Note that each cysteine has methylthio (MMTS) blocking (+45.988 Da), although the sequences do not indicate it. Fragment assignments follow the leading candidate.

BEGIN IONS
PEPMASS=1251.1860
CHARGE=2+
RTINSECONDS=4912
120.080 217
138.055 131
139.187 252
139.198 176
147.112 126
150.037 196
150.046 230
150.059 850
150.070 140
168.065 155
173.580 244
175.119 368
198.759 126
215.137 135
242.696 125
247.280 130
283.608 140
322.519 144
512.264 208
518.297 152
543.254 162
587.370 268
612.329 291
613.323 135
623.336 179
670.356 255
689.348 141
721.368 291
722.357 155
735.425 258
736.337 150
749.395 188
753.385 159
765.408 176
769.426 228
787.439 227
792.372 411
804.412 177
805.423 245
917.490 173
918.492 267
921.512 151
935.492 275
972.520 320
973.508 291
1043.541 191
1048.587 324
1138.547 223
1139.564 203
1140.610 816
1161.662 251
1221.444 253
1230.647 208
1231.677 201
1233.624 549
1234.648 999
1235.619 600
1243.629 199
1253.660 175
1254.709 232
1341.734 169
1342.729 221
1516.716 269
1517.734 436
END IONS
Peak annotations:
mz,ion
147.112,y1 +K
804.412,y7
972.520,y9 +PA
1043.541,y10 +A
1140.610,y11 +P
1253.660,y12 +L
721.368,b7
935.492,b9 +TL
1048.587,b10 +L
1161.662,b11 +L
917.490,b9-H2O
1231.677,b12-NH3
Suggested sequence: HAAQELATLLLSLPAPASVQQQSK
ID confidence: highly likely, 90%
Not ruled out: none in contention
Modifications: none; Chemical formula: C110H185N31O35; Calculated monoisotopic mass: 2500.3649 Da; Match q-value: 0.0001; Organism: Mus musculus; Precursor neutral mass: 2500.357 Da; Residues whose order the peaks leave open: H1-A7, T8-L9, P16-A17, S18-S23

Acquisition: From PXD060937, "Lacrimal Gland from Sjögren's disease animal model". The sample material stems from Mus musculus. Experimental condition: material: lacrimal gland; strain: BALB/c; health: healthy control; time: 38 weeks of age; extract: urea lysate, S-Trap tryptic digest. The peptides come from proteins digested with trypsin. Run on Orbitrap Fusion ETD, fragmented with HCD.